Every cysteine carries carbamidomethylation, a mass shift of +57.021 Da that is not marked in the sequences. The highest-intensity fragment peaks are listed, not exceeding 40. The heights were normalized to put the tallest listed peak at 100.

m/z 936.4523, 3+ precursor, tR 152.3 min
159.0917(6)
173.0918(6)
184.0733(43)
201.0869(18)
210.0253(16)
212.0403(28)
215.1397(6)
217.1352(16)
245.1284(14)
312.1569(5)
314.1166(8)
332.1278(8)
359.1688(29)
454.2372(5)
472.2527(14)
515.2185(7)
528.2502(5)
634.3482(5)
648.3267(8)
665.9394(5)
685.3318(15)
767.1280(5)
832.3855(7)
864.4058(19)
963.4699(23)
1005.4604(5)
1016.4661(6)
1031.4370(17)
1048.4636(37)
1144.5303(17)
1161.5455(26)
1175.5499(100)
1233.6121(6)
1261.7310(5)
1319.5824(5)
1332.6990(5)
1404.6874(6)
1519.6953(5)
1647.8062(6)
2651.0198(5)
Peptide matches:
1. (carb)-RAEDGIFTDIPFNIPDVSEMGVWR [30%]
2. another sequence or form [70%]
Fragment assignments: [(1175.5499, "y(10)"), (1048.4636, "b(9)"), (359.1688, "internal PFN"), (1161.5455, "b(10)"), (963.4699, "y(8)"), (864.4058, "y(7)"), (201.0869, "internal AE"), (1031.4370, "b(9)-17"), (1144.5303, "b(10)-17"), (685.3318, "b(6)"), (245.1284, "internal PF"), (472.2527, "internal IPFN"), (648.3267, "y(5)"), (515.2185, "b(4)"), (832.3855, "b(7)"), (159.0917, "imm(W)"), (173.0918, "internal AE-28"), (1519.6953, "b(13)"), (312.1569, "internal PDV")]

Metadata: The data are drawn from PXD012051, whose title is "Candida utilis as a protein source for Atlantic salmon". The sample is from Salmo salar. Experimental condition: material: blood plasma. Peptides were generated by digestion with trypsin. Spectra from Q Exactive.